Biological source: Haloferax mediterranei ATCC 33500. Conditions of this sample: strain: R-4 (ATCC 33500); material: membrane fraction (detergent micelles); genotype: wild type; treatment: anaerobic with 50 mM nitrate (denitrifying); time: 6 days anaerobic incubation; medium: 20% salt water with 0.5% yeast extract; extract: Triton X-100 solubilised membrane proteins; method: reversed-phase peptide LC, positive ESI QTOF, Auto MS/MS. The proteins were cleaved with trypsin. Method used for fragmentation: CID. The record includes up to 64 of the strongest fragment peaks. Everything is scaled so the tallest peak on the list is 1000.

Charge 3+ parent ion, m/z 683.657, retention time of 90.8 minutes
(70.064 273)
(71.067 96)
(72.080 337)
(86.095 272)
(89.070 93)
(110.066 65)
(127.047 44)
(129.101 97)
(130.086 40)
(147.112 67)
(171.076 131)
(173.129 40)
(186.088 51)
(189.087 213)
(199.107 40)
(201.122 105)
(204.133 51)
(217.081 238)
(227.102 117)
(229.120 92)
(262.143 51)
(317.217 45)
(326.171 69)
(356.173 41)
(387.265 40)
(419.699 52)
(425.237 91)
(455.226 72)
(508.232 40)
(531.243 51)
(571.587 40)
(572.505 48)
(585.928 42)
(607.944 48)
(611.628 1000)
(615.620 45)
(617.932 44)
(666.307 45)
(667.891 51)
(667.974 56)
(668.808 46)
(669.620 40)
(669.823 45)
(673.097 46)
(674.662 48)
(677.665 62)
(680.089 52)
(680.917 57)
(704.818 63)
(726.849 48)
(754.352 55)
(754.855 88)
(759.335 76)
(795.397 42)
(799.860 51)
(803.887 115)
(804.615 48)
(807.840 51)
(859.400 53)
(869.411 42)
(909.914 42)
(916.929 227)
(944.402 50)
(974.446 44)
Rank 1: TDPEVVEFAHEFSEDLGK
Assignment confidence: 0.99
Runners-up: none
Modified residues: none
Calculated monoisotopic mass: 2047.9375 Da
Bond coverage: 9 of 17
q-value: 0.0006
Source protein: 3-hydroxyacyl-CoA dehydrogenase (hbd1, I3R4Q6)
Residues: 163-180
Species: Haloferax mediterranei
Precursor neutral mass: 2047.949 Da
Identified fragments:
(70.064 273) imm. P
(71.067 96) ?
(72.080 337) imm. V
(86.095 272) imm. L/I
(89.070 93) ?
(110.066 65) ?
(127.047 44) ?
(129.101 97) y1-H2O
(130.086 40) y1-NH3
(147.112 67) y1
(171.076 131) ?
(173.129 40) ?
(186.088 51) ?
(189.087 213) a2
(199.107 40) ?
(201.122 105) ?
(204.133 51) y2
(217.081 238) b2
(227.102 117) ?
(229.120 92) ?
(262.143 51) ?
(317.217 45) y3
(326.171 69) PEV internal
(356.173 41) ?
(387.265 40) ?
(419.699 52) ?
(425.237 91) PEVV internal
(455.226 72) ?
(508.232 40) ?
(531.243 51) y9++
(571.587 40) ?
(572.505 48) ?
(585.928 42) ?
(607.944 48) ?
(611.628 1000) y16+++
(615.620 45) ?
(617.932 44) ?
(666.307 45) ?
(667.891 51) ?
(667.974 56) ?
(668.808 46) ?
(669.620 40) ?
(669.823 45) ?
(673.097 46) ?
(674.662 48) ?
(677.665 62) ?
(680.089 52) ?
(680.917 57) ?
(704.818 63) y12++
(726.849 48) ?
(754.352 55) y13++
(754.855 88) y13++ isotope
(759.335 76) ?
(795.397 42) ?
(799.860 51) ?
(803.887 115) y14++
(804.615 48) ?
(807.840 51) ?
(859.400 53) y15-H2O++
(869.411 42) ?
(909.914 42) ?
(916.929 227) y16++
(944.402 50) ?
(974.446 44) y17++